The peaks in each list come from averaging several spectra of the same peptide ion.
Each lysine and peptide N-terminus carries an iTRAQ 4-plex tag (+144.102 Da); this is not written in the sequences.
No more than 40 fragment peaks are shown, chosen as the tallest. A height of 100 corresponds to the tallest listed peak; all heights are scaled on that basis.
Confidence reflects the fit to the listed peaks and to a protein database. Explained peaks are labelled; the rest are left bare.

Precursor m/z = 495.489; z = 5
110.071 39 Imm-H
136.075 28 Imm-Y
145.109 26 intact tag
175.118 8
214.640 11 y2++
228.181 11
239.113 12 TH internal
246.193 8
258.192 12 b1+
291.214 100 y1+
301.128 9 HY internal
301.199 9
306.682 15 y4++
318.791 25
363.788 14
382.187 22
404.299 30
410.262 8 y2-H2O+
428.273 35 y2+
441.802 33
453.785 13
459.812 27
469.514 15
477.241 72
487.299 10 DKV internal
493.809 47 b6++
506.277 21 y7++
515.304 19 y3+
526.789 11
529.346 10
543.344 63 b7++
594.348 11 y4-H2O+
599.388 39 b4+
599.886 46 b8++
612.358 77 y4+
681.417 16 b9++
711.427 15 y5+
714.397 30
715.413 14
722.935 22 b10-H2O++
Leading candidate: LIIDDKVLYTHYVPSHK
Probability correct: 99%
PTMs: only the fixed ones; Calculated monoisotopic mass: 2472.4106 Da; Explained intensity: 66%; Cleavages seen: 12 of 16; Order not shown by the fragments: I2-D4, D5-K6, H11-Y12

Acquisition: Origin (species): Plasmodium falciparum. Fragmentation type: HCD.